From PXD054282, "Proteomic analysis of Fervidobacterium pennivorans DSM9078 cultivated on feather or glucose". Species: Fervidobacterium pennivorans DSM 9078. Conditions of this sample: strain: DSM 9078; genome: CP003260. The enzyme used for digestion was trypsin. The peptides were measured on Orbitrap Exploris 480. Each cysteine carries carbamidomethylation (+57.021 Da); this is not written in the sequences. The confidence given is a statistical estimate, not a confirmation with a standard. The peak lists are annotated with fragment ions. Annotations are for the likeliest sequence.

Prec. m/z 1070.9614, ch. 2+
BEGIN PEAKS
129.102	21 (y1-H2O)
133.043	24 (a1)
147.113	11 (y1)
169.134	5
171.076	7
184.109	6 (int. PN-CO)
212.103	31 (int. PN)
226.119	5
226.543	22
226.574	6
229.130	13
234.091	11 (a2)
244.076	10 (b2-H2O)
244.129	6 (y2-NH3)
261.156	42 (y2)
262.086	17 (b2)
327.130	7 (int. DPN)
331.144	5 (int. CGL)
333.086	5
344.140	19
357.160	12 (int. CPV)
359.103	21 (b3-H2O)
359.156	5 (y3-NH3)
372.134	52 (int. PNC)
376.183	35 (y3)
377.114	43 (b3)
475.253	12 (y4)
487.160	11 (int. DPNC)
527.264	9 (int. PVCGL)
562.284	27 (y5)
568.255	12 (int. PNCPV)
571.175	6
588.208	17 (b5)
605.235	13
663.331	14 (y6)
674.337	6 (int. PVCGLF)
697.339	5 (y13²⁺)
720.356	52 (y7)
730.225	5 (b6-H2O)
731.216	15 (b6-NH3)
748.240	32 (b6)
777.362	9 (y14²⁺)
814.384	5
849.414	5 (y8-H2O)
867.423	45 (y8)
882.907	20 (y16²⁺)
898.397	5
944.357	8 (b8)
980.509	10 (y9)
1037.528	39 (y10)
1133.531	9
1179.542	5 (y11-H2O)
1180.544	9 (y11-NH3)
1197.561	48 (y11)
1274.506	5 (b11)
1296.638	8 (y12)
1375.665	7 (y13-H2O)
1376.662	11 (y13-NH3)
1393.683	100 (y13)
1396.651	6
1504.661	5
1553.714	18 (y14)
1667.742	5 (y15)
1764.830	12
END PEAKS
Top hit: CTDPNCPVCGLFGTSVDNK
P(correct): 99%
Other possibilities: nothing close
Molecular formula: C87H137N25O32S3 | Precursor error: +2.7 ppm | Intensity explained: 87% | Bond coverage: 17 of 18 | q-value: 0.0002 | Residues whose order the peaks leave open: C1-T2